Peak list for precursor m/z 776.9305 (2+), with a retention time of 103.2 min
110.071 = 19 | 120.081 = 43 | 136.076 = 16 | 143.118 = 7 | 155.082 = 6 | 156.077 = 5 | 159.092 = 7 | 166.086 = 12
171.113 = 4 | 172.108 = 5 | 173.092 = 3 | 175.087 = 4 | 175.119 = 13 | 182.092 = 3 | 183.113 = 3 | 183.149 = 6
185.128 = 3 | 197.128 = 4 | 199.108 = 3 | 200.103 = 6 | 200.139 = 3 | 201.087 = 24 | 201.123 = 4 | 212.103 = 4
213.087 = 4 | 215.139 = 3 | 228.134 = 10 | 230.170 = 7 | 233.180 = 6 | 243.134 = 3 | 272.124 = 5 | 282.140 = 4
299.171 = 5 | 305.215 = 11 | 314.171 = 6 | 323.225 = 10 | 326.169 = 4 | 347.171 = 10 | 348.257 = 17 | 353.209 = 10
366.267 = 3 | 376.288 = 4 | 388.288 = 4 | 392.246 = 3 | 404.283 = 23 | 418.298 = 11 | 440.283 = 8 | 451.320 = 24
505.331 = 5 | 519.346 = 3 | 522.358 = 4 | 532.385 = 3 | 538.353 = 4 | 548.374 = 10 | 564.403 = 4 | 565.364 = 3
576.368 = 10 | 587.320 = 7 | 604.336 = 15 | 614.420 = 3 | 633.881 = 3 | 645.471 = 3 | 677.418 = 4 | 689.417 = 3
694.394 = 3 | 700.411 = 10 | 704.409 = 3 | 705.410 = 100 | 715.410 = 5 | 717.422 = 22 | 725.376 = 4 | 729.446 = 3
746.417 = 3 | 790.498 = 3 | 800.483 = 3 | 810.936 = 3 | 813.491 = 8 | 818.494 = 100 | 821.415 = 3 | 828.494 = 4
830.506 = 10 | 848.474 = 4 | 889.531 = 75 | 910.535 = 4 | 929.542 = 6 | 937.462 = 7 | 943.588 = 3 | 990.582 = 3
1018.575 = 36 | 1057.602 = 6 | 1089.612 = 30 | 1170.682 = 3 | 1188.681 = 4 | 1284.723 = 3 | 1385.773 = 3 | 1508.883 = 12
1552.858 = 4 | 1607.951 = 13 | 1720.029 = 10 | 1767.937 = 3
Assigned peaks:
b4: 705.410
b5: 818.494
b6: 889.531
imm. F: 120.081
b7: 1018.575
b8: 1089.612
internal-AE: 201.087
b1: 404.283
y1: 166.086
cleaved tag: 305.215
b3: 576.368
y3-H2O: 347.171
internal-VQ: 228.134
a3: 548.374
internal-AV-CO: 143.118
internal-AEI: 314.171
internal-TA-H2O: 155.082
internal-QA: 200.103
b2: 505.331
internal-AVQ: 299.171
internal-AEA: 272.124
internal-QA-CO: 172.108
b9: 1188.681
internal-AV: 171.113
parent: 1552.858
a1: 376.288
a4: 677.418
internal-VQ-CO: 200.139
a5: 790.498
internal-TA: 173.092
b5-H2O: 800.483
a7: 990.582
internal-EI-CO: 215.139
internal-EI: 243.134
internal-IA: 185.128
Match: [TMTpro]-VTAEIAEAVQAF - 0.99
Modified residues: a TMTpro tag on the N-terminus; Chemical formula: C64[13C]7H114N14[15N]2O22; Precursor error: -0.3 ppm; Protein's organism: Rattus norvegicus; Precursor neutral mass: 1551.846 Da; Residues the ladder does not order: Q10-A11

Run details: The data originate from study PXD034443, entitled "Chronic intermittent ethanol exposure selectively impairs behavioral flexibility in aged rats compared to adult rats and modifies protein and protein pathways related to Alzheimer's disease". Taxon: Rattus norvegicus. Recorded for this sample: material: hippocampus; time: aged (70 weeks old at start); tmt mix: ethanol gavage and water gavage rats; fraction: 21. Digestion of the proteins employed trypsin. The mass spectrometer used for acquisition was Q Exactive HF.